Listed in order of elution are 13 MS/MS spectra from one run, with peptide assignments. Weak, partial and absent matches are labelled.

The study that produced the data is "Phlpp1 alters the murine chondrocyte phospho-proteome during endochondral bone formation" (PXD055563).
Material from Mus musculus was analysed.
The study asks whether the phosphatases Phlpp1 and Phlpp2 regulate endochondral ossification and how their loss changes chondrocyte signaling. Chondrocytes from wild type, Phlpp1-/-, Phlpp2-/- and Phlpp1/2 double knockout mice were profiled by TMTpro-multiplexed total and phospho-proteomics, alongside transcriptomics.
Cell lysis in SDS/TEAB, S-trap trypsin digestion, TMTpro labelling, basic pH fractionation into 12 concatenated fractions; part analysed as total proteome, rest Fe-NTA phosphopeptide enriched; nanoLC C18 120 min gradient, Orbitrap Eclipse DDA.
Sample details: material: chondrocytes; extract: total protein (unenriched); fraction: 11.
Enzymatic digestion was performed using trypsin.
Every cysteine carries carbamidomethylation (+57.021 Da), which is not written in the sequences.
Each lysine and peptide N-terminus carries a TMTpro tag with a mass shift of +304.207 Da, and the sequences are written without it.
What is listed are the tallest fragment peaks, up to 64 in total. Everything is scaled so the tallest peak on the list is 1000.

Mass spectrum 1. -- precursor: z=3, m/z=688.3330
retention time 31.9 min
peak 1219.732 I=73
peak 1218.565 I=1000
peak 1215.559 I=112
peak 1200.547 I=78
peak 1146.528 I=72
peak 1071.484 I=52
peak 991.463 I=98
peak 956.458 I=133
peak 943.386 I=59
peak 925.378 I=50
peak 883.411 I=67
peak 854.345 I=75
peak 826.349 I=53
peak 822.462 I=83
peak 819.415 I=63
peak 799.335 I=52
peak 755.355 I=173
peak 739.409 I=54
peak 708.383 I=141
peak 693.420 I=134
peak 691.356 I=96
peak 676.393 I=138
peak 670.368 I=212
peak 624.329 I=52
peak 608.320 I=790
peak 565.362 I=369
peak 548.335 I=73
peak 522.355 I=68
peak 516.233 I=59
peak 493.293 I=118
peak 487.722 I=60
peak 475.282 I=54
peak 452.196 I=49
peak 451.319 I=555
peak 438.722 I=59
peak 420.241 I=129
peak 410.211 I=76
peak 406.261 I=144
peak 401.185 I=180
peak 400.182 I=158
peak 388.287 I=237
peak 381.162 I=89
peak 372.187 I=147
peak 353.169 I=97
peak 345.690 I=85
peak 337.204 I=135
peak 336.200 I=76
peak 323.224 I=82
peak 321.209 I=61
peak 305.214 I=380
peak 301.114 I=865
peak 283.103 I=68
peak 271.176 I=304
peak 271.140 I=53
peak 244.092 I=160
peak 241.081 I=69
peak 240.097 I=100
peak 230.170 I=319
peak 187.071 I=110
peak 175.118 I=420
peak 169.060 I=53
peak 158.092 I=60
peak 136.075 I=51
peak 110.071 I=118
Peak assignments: 451.319 y1 +K, 565.362 y2 +N, 693.420 y3 +Q, 822.462 y4 +E, 406.261 b1 +T, 493.293 b2 +S, 608.320 b3 +D, 755.355 b4 +M[Oxidation], 883.411 b5 +Q, 548.335 y2-NH3, 676.393 y3-NH3, 475.282 b2-H2O, 691.356 b4-CH4SO, 819.415 b5-CH4SO, 991.463 b7-CH4SO, 301.114 int. QGD, 305.214 cleaved tag
Suggested sequence: TSDM[Oxidation]QGDGEEQNK
P(correct): 0.99
Error: +0.1 ppm
Explained intensity: 41%
Protein's organism: Mus musculus
Observed mass: 2061.977 Da
Residues the ladder does not order: G6-E9

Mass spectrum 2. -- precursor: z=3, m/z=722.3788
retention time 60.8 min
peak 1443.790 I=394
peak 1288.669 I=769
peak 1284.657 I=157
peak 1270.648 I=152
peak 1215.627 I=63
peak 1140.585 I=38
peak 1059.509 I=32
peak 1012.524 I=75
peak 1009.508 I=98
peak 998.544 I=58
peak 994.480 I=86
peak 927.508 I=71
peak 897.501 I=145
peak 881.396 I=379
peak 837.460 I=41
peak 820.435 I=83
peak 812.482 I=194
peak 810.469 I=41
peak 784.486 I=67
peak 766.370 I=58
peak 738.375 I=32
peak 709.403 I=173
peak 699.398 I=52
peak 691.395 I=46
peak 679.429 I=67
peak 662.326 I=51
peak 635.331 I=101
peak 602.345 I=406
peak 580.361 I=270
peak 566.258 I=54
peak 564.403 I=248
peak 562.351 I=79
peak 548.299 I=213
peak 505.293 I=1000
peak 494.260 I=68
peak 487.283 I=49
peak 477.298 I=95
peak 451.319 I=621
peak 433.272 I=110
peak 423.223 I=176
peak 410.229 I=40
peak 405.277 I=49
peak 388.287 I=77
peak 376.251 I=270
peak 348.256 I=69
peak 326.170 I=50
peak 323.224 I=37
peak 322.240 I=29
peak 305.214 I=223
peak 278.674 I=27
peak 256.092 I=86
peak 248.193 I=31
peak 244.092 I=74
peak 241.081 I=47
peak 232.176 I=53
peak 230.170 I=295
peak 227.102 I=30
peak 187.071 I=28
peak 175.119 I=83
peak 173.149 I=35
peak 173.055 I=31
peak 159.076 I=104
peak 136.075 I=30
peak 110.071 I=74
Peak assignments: 451.319 y1 +K, 580.361 y2 +E, 709.403 y3 +E, 837.460 y4 +Q, 1009.508 y6 +GD, 376.251 b1 +A, 505.293 b2 +E, 602.345 b3 +P, 699.398 b4 +P, 812.482 b5 +L, 927.508 b6 +N[Deamidated], 998.544 b7 +A, 562.351 y2-H2O, 691.395 y3-H2O, 820.435 y4-NH3, 410.229 y4-H2O++, 487.283 b2-H2O, 348.256 a1, 477.298 a2, 784.486 a5, 159.076 int. AS, 173.055 int. GD, 187.071 int. N[Deamidated]A, 227.102 int. EP, 244.092 int. DQ, 326.170 int. PLN[Deamidated], 423.223 int. PPLN[Deamidated], 494.260 int. PPLN[Deamidated]A, 305.214 cleaved tag
Suggested sequence: AEPPLN[Deamidated]ASAGDQEEK
P(correct): 0.99
Error: +0.0 ppm
Explained intensity: 52%
Protein's organism: Mus musculus
Observed mass: 2164.115 Da
Residues the ladder does not order: S8-A9, G10-D11

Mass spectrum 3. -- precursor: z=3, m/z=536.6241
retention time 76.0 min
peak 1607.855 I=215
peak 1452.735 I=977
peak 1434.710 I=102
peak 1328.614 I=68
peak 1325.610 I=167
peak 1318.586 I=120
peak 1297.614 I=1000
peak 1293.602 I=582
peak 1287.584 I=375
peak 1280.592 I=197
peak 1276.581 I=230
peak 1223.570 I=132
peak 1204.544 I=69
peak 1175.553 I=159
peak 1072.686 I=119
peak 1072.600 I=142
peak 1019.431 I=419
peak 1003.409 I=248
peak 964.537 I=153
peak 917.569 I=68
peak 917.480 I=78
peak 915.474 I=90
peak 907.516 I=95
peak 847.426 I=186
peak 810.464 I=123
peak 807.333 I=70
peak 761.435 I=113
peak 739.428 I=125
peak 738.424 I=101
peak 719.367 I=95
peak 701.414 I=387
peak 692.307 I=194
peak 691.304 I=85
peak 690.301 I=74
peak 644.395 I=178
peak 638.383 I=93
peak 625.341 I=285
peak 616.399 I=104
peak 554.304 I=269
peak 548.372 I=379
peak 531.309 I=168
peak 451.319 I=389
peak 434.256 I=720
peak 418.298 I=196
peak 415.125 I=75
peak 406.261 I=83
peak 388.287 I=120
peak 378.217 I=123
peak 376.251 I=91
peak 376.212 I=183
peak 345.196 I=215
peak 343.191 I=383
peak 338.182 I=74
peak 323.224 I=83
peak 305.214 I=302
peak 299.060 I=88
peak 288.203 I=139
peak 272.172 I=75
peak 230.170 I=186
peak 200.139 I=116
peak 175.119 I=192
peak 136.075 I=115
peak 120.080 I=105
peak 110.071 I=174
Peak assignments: no assignments
Suggested sequence: unknown
Observed mass: 1606.850 Da

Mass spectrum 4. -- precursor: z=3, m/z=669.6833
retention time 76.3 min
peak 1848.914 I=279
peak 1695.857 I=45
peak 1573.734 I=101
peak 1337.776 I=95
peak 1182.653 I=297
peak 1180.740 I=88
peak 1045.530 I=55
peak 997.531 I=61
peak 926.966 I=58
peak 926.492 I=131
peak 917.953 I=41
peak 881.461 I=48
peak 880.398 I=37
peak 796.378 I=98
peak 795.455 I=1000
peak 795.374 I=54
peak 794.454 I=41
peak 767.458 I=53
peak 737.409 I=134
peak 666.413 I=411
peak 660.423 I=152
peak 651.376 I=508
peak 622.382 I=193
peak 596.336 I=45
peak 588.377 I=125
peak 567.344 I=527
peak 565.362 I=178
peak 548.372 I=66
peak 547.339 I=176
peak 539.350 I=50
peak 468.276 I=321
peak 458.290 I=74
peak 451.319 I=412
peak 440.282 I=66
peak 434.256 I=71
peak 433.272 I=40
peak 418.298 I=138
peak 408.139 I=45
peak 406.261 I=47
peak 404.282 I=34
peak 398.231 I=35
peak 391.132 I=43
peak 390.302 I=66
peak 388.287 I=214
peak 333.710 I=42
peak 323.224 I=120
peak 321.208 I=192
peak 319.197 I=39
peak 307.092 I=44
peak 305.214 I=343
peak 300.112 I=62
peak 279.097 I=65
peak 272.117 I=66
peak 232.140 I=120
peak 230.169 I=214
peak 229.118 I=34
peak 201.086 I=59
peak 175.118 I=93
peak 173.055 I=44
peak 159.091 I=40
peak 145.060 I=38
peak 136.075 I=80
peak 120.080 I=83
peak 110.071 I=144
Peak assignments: 451.319 y1 +K, 565.362 y2 +N, 622.382 y3 +G, 737.409 y4 +N[Deamidated], 881.461 y6 +GS, 468.276 b1 +Y, 567.344 b2 +V, 666.413 b3 +V, 795.455 b4 +E, 926.492 b5 +M, 997.531 b6 +A, 440.282 a1, 539.350 a2, 767.458 a4, 145.060 int. GS, 173.055 int. N[Deamidated]G, 201.086 int. AE, 229.118 int. VE, 136.075 immonium Y, 305.214 cleaved tag
Suggested sequence: YVVEMAEGSN[Deamidated]GNK
P(correct): 0.99
Error: +0.2 ppm
Explained intensity: 48%
Protein's organism: Mus musculus
Observed mass: 2006.028 Da
Residues the ladder does not order: G8-S9

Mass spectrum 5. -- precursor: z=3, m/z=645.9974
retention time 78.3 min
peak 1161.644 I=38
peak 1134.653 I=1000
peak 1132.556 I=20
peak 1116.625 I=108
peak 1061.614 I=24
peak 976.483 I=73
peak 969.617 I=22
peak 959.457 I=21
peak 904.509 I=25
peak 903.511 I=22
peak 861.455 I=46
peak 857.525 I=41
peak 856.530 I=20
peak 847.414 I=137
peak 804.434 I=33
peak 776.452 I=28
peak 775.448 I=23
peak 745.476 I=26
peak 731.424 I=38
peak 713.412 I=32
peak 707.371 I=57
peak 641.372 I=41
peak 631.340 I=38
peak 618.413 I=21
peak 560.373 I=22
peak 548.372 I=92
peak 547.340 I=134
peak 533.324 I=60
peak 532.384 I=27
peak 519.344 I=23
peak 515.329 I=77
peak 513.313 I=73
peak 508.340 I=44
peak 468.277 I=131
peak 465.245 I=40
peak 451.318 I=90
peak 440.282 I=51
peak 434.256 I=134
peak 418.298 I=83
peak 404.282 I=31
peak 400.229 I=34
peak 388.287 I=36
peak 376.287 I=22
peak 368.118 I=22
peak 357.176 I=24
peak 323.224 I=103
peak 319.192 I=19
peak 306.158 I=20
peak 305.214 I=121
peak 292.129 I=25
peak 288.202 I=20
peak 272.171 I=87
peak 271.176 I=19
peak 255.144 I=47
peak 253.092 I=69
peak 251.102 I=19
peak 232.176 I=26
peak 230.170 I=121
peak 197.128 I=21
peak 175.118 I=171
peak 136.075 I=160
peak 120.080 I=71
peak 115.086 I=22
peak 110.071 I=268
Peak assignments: 175.118 y1 +R, 272.171 y2 +P, 400.229 y3 +Q, 513.313 y4 +I, 641.372 y5 +Q, 804.434 y6 +Y, 861.455 y7 +G, 976.483 y8 +N[Deamidated], 468.277 b1 +Y, 631.340 b2 +Y, 847.414 b4 +TD, 1132.556 b7 +LN[Deamidated]G, 255.144 y2-NH3, 959.457 y8-NH3, 440.282 a1, 136.075 immonium Y, 305.214 cleaved tag
Suggested sequence: YYTDLN[Deamidated]GYQIQPR
P(correct): 0.90
Error: +0.3 ppm
Explained intensity: 28%
Protein's organism: Mus musculus
Observed mass: 1934.970 Da
Residues the ladder does not order: T3-D4

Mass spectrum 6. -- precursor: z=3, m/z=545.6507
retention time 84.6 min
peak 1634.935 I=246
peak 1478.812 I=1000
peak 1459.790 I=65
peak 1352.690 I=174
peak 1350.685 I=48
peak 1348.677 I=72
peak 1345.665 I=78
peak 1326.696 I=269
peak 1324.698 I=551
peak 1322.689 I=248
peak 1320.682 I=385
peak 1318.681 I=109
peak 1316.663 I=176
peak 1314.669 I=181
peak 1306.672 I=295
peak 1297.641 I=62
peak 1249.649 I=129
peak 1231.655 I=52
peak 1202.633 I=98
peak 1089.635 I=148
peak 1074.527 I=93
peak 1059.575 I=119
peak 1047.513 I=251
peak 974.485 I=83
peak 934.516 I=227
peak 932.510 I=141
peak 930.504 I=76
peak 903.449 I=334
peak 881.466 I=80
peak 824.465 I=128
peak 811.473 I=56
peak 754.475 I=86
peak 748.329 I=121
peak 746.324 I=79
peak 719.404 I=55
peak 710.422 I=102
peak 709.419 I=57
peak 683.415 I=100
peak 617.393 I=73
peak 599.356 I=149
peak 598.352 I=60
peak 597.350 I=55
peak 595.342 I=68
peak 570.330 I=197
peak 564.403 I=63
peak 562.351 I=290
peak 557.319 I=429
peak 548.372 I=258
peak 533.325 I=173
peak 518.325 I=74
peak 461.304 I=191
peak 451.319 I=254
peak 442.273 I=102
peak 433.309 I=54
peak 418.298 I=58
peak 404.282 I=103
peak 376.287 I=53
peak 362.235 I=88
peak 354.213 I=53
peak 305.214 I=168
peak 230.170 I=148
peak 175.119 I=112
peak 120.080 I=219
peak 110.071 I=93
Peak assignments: 451.319 y1 +K, 548.372 y2 +P, 1231.655 y9, 404.282 b1 +V, 709.419 b4 +SFA, 903.449 b6 +GD[Cation:Na], 974.485 b7 +A, 433.309 y1-H2O, 376.287 a1, 1634.935 prec, 120.080 immonium F, 305.214 cleaved tag
Suggested sequence: VSFAGDAIPK with a sodium ion in place of a proton (+21.982 Da) (unlocalised)
P(correct): 0.40
Observed mass: 1633.930 Da

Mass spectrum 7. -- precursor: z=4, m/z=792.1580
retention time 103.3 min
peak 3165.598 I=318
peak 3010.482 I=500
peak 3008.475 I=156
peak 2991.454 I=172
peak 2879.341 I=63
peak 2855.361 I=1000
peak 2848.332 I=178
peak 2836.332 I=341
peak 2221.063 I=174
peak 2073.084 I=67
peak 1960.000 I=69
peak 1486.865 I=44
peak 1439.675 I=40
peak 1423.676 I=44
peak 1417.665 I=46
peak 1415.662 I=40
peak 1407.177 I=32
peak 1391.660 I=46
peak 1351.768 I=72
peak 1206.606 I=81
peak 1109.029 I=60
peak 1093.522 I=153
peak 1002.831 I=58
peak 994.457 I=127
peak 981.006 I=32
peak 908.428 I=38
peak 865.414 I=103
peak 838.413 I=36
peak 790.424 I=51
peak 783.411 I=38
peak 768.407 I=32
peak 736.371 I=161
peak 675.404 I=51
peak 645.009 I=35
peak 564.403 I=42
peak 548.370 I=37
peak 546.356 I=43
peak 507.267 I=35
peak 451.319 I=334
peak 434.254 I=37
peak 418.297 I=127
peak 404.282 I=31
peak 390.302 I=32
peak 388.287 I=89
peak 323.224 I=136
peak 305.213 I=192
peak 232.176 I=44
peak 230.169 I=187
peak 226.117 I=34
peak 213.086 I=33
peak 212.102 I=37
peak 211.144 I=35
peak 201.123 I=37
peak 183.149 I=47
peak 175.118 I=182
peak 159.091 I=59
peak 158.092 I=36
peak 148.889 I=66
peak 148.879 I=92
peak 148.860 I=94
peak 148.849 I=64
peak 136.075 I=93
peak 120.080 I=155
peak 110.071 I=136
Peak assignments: 175.118 y1 +R, 507.267 y4 +GFQ, 736.371 y6 +TQ, 865.414 y7 +E, 994.457 y8 +E, 1093.522 y9 +V, 1206.606 y10 +L, 418.297 b1 +L, 546.356 b2 +Q, 675.404 b3 +E, 790.424 b4 +D, 1960.000 b11, 2073.084 b12 +L, 158.092 y1-NH3, 390.302 a1, 3165.598 prec, 120.080 immonium F, 305.213 cleaved tag
Suggested sequence: LQEDKEQMAQQLVEETQGFQR, carrying a sodium ion in place of a proton (+21.982 Da) at an undetermined site
P(correct): 0.90
Protein's organism: Mus musculus
Observed mass: 3164.603 Da

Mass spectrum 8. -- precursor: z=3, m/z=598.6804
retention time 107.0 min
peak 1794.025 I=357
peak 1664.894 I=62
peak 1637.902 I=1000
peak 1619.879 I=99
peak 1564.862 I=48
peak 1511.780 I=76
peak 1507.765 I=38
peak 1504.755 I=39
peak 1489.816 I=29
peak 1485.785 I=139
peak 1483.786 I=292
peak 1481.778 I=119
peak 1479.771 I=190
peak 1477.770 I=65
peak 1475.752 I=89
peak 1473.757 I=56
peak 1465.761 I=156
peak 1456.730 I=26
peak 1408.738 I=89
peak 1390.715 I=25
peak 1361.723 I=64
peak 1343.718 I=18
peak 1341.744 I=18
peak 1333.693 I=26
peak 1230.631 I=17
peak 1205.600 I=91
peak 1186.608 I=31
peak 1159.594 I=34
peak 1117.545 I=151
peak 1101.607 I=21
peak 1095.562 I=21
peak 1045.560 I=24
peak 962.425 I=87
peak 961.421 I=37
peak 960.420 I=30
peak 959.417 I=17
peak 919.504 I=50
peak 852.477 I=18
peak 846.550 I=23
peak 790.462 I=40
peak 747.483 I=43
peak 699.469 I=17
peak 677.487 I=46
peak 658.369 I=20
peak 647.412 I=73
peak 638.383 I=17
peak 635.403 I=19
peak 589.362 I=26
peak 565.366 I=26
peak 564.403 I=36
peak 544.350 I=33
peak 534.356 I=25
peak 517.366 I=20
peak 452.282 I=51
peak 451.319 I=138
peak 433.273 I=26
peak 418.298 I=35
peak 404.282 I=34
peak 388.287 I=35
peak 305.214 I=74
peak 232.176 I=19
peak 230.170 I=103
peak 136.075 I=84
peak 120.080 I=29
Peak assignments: 451.319 y1 +K, 564.403 y2 +L, 677.487 y3 +L, 1101.607 y7, 452.282 b1 +F, 565.366 b2 +L, 1117.545 b7, 1230.631 b8 +L, 1343.718 b9 +L, 1794.025 prec, 120.080 immonium F, 305.214 cleaved tag
Suggested sequence: FLQASEDLLK and a sodium ion in place of a proton (+21.982 Da), position not fixed by the fragments
P(correct): 0.40
Observed mass: 1793.019 Da

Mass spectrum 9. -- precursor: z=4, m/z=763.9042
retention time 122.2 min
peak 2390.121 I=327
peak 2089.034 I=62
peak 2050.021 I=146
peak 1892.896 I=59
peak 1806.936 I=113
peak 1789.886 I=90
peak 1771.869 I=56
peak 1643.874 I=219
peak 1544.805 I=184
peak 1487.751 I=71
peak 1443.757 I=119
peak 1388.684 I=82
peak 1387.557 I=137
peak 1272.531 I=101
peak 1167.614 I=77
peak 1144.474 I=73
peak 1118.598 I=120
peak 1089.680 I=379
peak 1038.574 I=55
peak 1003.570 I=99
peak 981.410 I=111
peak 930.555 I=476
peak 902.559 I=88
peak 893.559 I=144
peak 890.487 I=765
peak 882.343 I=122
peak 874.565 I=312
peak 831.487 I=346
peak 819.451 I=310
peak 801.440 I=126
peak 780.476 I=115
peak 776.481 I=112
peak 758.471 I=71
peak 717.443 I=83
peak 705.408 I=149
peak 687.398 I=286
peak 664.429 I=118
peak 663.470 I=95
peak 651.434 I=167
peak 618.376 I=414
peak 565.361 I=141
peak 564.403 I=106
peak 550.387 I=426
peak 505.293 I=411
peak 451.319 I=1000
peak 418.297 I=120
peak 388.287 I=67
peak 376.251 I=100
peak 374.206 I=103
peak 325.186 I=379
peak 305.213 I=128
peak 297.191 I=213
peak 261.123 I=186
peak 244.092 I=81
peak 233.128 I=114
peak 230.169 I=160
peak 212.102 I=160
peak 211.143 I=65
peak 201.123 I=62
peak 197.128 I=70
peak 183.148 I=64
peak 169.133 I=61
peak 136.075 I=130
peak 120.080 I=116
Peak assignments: 451.319 y1 +K, 550.387 y2 +V, 663.470 y3 +L, 1443.757 y11, 1544.805 y12 +T, 1643.874 y13 +V, 1806.936 y14 +Y, 2050.021 y16 +DQ, 376.251 b1 +A, 505.293 b2 +E, 618.376 b3 +I, 705.408 b4 +S, 819.451 b5 +N, 890.487 b6 +A, 1003.570 b7 +I, 1118.598 b8 +D, 2089.034 b17, 2390.121 b20 +GED, 687.398 b4-H2O, 801.440 b5-H2O, 201.123 int. IS, 244.092 int. DQ, 136.075 immonium Y, 305.213 cleaved tag
Suggested sequence: AEISNAIDQYVTGTIGEGEDLVK with a sodium ion in place of a proton (+21.982 Da); the site is not settled
P(correct): 0.90
Protein's organism: Mus musculus
Observed mass: 3051.588 Da

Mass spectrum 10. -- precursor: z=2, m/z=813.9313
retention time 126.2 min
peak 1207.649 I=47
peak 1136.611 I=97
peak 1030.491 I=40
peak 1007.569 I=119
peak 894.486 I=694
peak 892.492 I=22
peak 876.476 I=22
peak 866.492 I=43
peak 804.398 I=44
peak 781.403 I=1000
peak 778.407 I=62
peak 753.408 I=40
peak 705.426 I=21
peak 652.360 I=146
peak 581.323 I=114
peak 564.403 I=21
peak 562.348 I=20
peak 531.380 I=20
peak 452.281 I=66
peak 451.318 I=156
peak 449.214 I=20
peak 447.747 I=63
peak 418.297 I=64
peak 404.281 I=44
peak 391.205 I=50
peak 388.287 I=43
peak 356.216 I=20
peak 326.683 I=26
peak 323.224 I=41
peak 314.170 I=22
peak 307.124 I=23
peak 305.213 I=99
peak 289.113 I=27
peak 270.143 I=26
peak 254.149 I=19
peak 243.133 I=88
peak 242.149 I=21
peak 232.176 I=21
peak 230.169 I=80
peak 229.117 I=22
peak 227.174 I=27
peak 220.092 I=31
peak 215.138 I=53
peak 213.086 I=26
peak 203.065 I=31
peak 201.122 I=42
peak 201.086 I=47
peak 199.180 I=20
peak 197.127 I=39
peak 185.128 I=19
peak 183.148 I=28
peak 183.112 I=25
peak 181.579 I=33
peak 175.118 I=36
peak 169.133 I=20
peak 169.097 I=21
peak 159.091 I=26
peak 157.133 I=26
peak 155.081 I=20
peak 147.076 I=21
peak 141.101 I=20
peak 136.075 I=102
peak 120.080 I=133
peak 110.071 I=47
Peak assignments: 220.092 y2 +SN, 307.124 y3 +S, 452.281 b1 +F, 581.323 b2 +E, 652.360 b3 +A, 781.403 b4 +E, 894.486 b5 +I, 1007.569 b6 +L, 1136.611 b7 +E, 1207.649 b8 +A, 203.065 y2-NH3, 289.113 y3-H2O, 876.476 b5-H2O, 753.408 a4, 866.492 a5, 157.133 int. AI-CO, 183.112 int. IS-H2O, 185.128 int. AI, 199.180 int. IL-CO, 201.086 int. EA, 201.122 int. IS, 215.138 int. EI-CO, 227.174 int. IL, 243.133 int. EI, 314.170 int. AEI, 356.216 int. EIL, 120.080 immonium F, 305.213 cleaved tag
Suggested sequence: FEAEILEAISSN
P(correct): 0.99
Error: +0.5 ppm
Explained intensity: 69%
Protein's organism: Mus musculus
Observed mass: 1625.848 Da
Residues the ladder does not order: S11-N12

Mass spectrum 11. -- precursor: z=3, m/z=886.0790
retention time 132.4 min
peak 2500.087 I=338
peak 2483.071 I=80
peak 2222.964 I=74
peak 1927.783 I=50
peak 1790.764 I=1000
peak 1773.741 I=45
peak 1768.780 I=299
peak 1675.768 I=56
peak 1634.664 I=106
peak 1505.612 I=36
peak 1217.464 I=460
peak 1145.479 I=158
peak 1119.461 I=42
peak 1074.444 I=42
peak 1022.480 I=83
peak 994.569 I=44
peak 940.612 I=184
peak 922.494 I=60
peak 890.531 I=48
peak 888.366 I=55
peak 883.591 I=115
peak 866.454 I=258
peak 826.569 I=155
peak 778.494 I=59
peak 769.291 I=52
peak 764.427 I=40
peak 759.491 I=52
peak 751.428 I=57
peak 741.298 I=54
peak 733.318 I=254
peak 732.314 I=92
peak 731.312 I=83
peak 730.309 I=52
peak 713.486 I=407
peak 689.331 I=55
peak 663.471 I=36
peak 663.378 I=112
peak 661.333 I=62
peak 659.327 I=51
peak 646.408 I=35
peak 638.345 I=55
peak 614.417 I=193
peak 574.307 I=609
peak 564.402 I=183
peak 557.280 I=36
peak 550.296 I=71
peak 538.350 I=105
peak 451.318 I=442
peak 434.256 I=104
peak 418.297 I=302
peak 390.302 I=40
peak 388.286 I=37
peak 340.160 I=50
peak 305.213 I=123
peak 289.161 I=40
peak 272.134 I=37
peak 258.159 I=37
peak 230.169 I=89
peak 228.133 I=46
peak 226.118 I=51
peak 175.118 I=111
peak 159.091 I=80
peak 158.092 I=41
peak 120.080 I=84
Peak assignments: 175.118 y1 +R, 289.161 y3 +GG, 574.307 y5 +WV, 689.331 y6 +D, 1022.480 y8 +FW, 1790.764 y14, 2222.964 y18, 434.256 b1 +E, 638.345 b3 +FG, 751.428 b4 +I, 866.454 b5 +D, 158.092 y1-NH3, 272.134 y3-NH3, 557.280 y5-NH3, 1773.741 y14-NH3, 340.160 int. PQN, 769.291 int. PQNMFE[Cation:Na], 120.080 immonium F, 159.091 immonium W, 305.213 cleaved tag
Suggested sequence: EFGIDPQNMFEFWDWVGGR plus a sodium ion in place of a proton (+21.982 Da), site not determined
P(correct): 0.90
Protein's organism: Mus musculus
Observed mass: 2655.215 Da

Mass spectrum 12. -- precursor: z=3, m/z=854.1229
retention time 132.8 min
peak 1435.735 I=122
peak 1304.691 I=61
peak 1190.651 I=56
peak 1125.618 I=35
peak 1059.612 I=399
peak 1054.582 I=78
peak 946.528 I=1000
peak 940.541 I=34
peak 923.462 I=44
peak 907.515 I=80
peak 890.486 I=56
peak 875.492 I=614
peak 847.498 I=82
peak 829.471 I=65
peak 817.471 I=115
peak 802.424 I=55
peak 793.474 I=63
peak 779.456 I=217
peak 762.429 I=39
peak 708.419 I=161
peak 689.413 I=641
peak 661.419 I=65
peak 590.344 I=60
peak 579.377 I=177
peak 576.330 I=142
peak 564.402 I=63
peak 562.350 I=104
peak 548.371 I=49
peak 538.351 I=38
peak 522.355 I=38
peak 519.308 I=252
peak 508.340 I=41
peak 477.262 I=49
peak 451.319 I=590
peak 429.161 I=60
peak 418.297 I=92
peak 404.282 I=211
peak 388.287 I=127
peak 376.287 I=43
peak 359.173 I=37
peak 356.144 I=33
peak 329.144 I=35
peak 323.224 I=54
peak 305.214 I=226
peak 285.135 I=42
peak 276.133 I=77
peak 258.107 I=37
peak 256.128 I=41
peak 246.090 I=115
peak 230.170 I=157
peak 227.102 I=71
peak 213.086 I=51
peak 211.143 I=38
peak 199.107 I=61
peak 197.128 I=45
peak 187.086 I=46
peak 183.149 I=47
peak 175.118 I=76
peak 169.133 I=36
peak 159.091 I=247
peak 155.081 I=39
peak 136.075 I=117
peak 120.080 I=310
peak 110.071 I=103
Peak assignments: 451.319 y1 +K, 579.377 y2 +Q, 708.419 y3 +E, 779.456 y4 +A, 907.515 y5 +Q, 1054.582 y6 +F, 1125.618 y7 +A, 404.282 b1 +V, 519.308 b2 +N[Deamidated], 576.330 b3 +G, 689.413 b4 +I, 875.492 b5 +W, 946.528 b6 +A, 1059.612 b7 +L, 1190.651 b8 +M, 1304.691 b9 +N, 1435.735 b10 +M, 562.350 y2-NH3, 762.429 y4-NH3, 890.486 y5-NH3, 376.287 a1, 661.419 a4, 847.498 a5, 246.090 int. MN, 258.107 int. EQ, 276.133 int. FQ, 329.144 int. QAE, 359.173 int. LMN, 120.080 immonium F, 159.091 immonium W, 305.214 cleaved tag
Suggested sequence: VN[Deamidated]GIWALMNMAFQAEQK
P(correct): 0.99
Error: -0.2 ppm
Explained intensity: 75%
Protein's organism: Mus musculus
Observed mass: 2559.347 Da
Residues the ladder does not order: none

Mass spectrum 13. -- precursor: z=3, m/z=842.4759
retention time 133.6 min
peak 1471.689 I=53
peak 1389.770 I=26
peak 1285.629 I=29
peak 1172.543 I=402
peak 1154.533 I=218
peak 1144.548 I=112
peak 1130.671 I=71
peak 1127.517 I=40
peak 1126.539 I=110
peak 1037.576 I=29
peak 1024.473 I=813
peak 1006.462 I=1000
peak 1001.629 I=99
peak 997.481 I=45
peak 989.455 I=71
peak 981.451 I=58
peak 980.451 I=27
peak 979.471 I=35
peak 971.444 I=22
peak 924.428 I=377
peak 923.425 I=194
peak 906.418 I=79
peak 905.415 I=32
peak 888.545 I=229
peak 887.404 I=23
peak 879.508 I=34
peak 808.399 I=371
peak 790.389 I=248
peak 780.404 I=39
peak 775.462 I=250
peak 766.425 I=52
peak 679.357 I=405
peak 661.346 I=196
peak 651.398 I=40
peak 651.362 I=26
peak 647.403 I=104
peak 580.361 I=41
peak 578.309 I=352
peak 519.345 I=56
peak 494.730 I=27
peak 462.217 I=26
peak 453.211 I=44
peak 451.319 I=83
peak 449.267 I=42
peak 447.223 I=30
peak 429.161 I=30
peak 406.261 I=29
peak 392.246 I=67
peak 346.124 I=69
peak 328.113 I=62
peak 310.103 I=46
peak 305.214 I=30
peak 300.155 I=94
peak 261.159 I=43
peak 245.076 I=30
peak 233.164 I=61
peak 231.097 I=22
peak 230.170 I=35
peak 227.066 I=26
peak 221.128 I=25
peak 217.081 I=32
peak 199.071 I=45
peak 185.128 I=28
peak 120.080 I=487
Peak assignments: 451.319 y1 +K, 580.361 y2 +E, 651.398 y3 +A, 766.425 y4 +D, 879.508 y5 +L, 1037.576 y7 +SA, 406.261 b1 +T, 519.345 b2 +I, 647.403 b3 +Q, 775.462 b4 +Q, 888.545 b5 +L, 1001.629 b6 +L, 1130.671 b7 +E, 1389.770 b9 +QM, 305.214 cleaved tag
Suggested sequence: TIQQLLEQMVSALDAEK
P(correct): 0.90
Error: -0.4 ppm
Explained intensity: 15%
Protein's organism: Bos taurus
Observed mass: 2524.406 Da
Residues the ladder does not order: Q8-M9, S11-A12